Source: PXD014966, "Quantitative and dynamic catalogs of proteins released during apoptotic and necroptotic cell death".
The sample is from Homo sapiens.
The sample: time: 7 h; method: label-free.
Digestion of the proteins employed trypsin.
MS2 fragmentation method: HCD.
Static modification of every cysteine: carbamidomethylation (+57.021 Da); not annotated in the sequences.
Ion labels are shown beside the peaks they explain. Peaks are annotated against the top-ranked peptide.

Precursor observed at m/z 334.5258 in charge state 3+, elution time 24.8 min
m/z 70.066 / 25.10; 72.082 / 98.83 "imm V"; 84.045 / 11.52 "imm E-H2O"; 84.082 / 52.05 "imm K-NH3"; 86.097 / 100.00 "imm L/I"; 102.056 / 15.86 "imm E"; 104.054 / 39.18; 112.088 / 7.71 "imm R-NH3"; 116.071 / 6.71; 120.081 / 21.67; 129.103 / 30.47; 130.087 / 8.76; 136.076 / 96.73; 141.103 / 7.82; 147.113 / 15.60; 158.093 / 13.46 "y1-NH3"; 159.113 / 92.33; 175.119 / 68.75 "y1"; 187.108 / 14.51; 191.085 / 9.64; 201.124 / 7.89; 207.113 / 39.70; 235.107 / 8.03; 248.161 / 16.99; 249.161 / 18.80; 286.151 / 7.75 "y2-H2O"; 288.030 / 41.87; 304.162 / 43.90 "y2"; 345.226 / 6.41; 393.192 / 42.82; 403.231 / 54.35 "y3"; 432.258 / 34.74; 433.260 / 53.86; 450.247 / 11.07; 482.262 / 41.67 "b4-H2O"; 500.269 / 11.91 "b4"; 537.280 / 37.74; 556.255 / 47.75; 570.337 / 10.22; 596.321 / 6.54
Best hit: KIEEVVER
Conf.: 99%
Theoretical neutral mass: 1000.5553 Da | Source protein: Aldehyde dehydrogenase X, mitochondrial (ALDH1B1, P30837) | Position in protein: 429-436 | Protein's organism: Homo sapiens | Neutral mass: 1000.556 Da